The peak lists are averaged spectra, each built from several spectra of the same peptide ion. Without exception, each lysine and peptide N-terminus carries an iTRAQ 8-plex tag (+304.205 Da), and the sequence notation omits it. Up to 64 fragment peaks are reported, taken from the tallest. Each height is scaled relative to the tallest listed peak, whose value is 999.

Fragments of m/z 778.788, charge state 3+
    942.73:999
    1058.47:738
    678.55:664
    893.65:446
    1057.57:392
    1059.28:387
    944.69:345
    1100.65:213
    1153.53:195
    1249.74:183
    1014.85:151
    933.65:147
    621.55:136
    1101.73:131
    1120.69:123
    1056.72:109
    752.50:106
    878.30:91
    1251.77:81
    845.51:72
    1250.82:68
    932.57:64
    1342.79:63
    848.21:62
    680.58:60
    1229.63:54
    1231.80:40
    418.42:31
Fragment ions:
621.55  y3 +AVK
678.55  y4 +G
418.42  b1 +L
944.69  b6
1100.65  b8 +GV
1229.63  b9 +E
1342.79  b10 +L
942.73  b16(2+)
933.65  b16-H2O(2+)
1101.73  b8 iso1
Likeliest peptide: LNLEAVGVELDQAGAVK
Assignment confidence: 99%
Monoisotopic mass: 2333.3416 Da

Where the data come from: Species of origin: Arabidopsis thaliana. Frag. method: CID. Fragment tolerance: 0.5 m/z.